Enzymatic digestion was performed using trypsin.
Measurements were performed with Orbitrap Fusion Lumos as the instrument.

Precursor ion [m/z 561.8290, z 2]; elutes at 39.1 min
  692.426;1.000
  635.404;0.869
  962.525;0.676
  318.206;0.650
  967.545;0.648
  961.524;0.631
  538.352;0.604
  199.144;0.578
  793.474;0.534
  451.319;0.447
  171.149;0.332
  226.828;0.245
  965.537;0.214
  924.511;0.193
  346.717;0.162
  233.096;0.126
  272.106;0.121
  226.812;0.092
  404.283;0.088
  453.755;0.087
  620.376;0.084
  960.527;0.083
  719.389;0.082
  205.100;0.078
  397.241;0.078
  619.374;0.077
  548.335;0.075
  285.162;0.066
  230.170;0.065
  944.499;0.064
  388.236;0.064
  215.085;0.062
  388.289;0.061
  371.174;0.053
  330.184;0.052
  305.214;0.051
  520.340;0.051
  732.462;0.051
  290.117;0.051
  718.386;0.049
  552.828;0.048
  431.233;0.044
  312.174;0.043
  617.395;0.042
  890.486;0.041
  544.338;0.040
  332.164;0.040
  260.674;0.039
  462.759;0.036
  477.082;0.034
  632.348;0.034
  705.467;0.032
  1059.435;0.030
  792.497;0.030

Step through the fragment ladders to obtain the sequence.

The neutral mass calculated from the precursor m/z 561.8290 and charge 2+ is 1121.643 Da.

y ladder, starting at 19.018 for water plus a proton, read from the C-terminus:
y1 451.319: +432.301 = K(+304.21)
y2 538.352: +87.033 = S
y3 635.404: +97.052 = P
y4 692.426: +57.022 = G
y5 793.474: +101.048 = T
y6 924.511: +131.037 = M
Spacing between the final y ion and MH+: 198.14 = possibly V + V

Stepping through the b ions from the N-terminus, beginning from a proton (1.007):
b2 199.144: +198.137 = possibly V + V
b3 330.184: +131.040 = M
b4 431.233: +101.049 = T

Sequence with mass gaps: [198.137]MTGPSK[+304.2071].

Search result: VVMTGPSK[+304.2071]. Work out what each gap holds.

VV accounts for the 198.137 gap (calc. 198.137).
The peptide's calculated mass is 1121.644 Da.

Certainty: confident
Fragment assignments: 692.426 is y4, 635.404 is y3, 538.352 is y2, 199.144 is b2, 793.474 is y5, 451.319 is y1, 171.149 is a2, 924.511 is y6, 346.717 is y4(2+), 233.096 is internal MT, 272.106 is internal MTG-H2O, 453.755 is y6-H2O(2+), 205.100 is internal MT-CO, 397.241 is y5(2+), 388.236 is y5-H2O(2+), 215.085 is internal MT-H2O, 330.184 is b3, 305.214 is tag ion, 520.340 is y2-H2O, 290.117 is internal MTG, 552.828 is prec-H2O(2+), 431.233 is b4, 312.174 is b3-H2O, 617.395 is y3-H2O, 332.164 is internal VMT, 462.759 is y6(2+)